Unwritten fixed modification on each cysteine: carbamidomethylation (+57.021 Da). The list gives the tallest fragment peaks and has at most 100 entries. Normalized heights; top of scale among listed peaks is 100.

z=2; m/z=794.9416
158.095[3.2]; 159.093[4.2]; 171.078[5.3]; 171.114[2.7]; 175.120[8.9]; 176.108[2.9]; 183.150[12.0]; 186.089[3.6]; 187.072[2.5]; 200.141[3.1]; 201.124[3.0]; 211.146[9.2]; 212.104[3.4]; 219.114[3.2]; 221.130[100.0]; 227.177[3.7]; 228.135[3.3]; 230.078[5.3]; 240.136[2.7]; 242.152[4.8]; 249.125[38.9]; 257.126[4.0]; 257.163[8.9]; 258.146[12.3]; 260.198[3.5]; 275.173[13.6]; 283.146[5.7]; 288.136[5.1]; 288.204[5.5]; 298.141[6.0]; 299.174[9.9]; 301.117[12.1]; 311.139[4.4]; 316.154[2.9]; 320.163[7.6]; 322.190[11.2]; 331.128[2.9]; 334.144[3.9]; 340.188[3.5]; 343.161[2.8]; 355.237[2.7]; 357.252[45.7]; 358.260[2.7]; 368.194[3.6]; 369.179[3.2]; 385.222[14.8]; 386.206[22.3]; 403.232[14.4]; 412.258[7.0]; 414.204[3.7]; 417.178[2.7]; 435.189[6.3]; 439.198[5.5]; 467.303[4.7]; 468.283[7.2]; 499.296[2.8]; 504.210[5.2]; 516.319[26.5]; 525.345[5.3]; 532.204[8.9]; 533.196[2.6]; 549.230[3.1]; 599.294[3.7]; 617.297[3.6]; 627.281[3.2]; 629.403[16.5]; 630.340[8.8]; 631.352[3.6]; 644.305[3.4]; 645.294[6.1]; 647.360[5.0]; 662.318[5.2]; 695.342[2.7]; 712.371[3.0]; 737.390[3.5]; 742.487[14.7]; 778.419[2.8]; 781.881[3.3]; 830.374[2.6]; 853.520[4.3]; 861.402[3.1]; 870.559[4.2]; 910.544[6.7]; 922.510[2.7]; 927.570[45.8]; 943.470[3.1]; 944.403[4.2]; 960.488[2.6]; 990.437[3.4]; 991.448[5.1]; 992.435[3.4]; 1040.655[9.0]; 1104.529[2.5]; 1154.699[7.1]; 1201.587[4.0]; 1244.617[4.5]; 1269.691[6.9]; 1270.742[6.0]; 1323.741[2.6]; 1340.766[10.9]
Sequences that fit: {"TFADNLGQLLLQQK": "near certain, 99%"}
Modifications: none
Elemental formula: C71H117N19O22
Mass error: +4.1 ppm
Intensity explained: 64%
Bonds covered: 10 of 13
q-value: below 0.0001
Measured neutral mass: 1587.869 Da
Stretches of unproven order: T1-F2, G7-Q8, Q13-K14
Ion assignments: internal GQ-CO 158.095; internal LG 171.114; internal GQ 186.089; internal AD 187.072; internal NL-CO 200.141; internal FA 219.114; a(2) 221.130; internal LL 227.177; internal NL 228.135; internal DN 230.078; internal QL 242.152; b(2) 249.125; internal QQ 257.126; y(2)-H2O 257.163; y(2)-NH3 258.146; y(2) 275.173; internal LGQ 299.174; internal ADN 301.117; b(3) 320.163; internal FAD 334.144; internal DNL 343.161; internal QLL 355.237; y(3)-H2O 385.222; y(3)-NH3 386.206; y(3) 403.232; internal LGQL 412.258; internal ADNL 414.204; b(4)-H2O 417.178; b(4) 435.189; y(4)-NH3 499.296; y(4) 516.319; b(5)-NH3 532.204; b(5) 549.230; y(5) 629.403; b(6)-H2O 644.305; b(6)-NH3 645.294; b(6) 662.318; y(6) 742.487; b(8)-NH3 830.374; y(7)-NH3 853.520; y(8)-NH3 910.544; y(8) 927.570; b(9) 960.488; y(9) 1040.655; y(10) 1154.699; y(12)-NH3 1323.741; y(12) 1340.766

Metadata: Taxonomy: Bombyx mori. The sample: material: whole animal; time: egg, freshly laid (white); stage: egg. Protease: trypsin. Instrument used: Orbitrap Exploris 480. Fragmentation used: HCD.